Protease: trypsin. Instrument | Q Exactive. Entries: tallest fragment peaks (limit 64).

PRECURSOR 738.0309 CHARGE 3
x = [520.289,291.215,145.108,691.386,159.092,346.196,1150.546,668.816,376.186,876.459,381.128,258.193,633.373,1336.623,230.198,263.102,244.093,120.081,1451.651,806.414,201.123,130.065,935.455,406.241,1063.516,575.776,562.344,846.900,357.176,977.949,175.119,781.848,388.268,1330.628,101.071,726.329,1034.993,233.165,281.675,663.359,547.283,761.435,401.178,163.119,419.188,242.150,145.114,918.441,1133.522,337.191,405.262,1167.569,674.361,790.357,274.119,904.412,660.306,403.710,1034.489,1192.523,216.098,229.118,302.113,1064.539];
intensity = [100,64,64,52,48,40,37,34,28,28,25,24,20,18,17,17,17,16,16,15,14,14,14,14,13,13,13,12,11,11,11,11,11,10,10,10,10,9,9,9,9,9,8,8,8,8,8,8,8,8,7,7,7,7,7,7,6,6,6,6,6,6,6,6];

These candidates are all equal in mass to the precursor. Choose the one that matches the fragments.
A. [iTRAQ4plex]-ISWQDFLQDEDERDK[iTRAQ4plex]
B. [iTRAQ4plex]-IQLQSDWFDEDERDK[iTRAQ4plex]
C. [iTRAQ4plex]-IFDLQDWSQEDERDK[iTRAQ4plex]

Option: C; peptide: [iTRAQ4plex]-IFDLQDWSQEDERDK[iTRAQ4plex].

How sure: 0.99
Peak identities: 520.289 is b3; 291.215 is y1; 145.108 is cleaved tag; 691.386 is y4; 159.092 is imm. W; 346.196 is y4^2+; 1150.546 is y8; 668.816 is y9^2+; 376.186 is int(FDL); 876.459 is b6; 258.193 is b1; 633.373 is b4; 1336.623 is y9; 230.198 is a1; 263.102 is int(FD); 244.093 is int(QD); 120.081 is imm. F; 1451.651 is y10; 806.414 is y5; 201.123 is int(DL-CO); 935.455 is y6; 406.241 is y2; 1063.516 is y7; 575.776 is y8^2+; 562.344 is y3; 846.900 is y12^2+; 357.176 is int(DLQ); 977.949 is y14^2+; 781.848 is y11-NH3^2+; 101.071 is imm. Q; 726.329 is y10^2+; 281.675 is y3^2+; 761.435 is b5; 401.178 is int(DER); 242.150 is int(LQ); 1133.522 is y8-NH3; 337.191 is y4-H2O^2+; 405.262 is b2; 674.361 is y4-NH3; 790.357 is y11^2+; 274.119 is int(WS); 904.412 is y13^2+; 660.306 is y9-NH3^2+; 403.710 is y5^2+; 216.098 is int(SQ); 229.118 is int(DL); 302.113 is int(DW)